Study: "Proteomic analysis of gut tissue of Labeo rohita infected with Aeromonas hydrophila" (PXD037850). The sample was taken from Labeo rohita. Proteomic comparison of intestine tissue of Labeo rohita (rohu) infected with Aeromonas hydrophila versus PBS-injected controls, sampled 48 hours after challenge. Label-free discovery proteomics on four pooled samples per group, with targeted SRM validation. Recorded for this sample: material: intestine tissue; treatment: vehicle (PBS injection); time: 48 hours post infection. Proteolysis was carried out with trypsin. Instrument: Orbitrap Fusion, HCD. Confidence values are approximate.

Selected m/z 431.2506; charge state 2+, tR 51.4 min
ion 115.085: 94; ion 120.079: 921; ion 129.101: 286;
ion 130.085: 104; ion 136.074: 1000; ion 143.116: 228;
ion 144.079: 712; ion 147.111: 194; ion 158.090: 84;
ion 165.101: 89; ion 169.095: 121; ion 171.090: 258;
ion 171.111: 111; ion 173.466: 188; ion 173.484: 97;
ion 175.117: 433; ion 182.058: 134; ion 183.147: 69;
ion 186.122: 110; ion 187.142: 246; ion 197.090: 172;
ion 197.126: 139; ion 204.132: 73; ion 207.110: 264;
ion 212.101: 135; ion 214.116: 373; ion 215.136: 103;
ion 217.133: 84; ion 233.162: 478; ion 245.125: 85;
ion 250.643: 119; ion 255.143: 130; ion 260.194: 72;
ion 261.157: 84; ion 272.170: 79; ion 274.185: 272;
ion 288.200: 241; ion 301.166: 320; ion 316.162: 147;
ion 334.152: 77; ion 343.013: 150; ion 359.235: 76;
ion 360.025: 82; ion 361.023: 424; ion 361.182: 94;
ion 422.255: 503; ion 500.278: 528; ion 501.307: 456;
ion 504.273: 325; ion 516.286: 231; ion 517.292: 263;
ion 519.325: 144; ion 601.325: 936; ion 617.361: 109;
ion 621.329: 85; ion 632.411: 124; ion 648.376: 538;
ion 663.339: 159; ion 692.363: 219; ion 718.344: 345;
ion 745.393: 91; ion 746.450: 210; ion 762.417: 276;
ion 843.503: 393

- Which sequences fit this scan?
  {"VNFAAAIR": "firm"}

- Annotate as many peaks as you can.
  Imm-F (120.079), y1-NH3 (158.090), y1 (175.117), a2 (186.122), b2-NH3 (197.090), b2 (214.116), y2 (288.200), y3 (359.235), b3 (361.182), y5 (501.307), y6 (648.376), y7-NH3 (745.393), y7 (762.417)

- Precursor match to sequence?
  Calculated m/z: 431.2507; error: -0.2 ppm.